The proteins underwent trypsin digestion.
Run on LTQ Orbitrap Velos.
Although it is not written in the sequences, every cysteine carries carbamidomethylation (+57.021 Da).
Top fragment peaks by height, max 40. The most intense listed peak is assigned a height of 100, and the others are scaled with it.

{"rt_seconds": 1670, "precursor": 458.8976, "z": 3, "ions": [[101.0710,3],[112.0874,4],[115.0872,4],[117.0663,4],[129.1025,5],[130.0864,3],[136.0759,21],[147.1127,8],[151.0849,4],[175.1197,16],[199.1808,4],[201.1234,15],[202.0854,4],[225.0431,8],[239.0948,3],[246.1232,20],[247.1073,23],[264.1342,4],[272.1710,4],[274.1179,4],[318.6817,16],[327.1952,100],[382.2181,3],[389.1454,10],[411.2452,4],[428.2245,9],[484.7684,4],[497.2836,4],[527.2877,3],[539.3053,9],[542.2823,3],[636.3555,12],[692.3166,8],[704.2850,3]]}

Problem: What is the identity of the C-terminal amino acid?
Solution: Residue: arginine (R).

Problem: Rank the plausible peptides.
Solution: QYDISDPQRPR
Probability: 99%

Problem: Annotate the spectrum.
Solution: 101.0710 a1; 112.0874 imm(R-NH3); 136.0759 imm(Y); 175.1197 y1; 201.1234 internal IS; 264.1342 a2; 272.1710 y2; 274.1179 b2-H2O; 318.6817 y5-NH3++; 327.1952 y5++; 382.2181 internal PQR; 389.1454 b3-H2O; 411.2452 y3-NH3; 428.2245 y7++; 484.7684 y8++; 539.3053 y4-NH3; 542.2823 y9++; 636.3555 y5-NH3; 704.2850 b6-H2O

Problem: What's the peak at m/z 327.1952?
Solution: m/z 327.1952 is due to y5++, that is, the last 5 residues (PQRPR), charge 2+.

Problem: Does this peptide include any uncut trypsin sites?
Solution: There are none.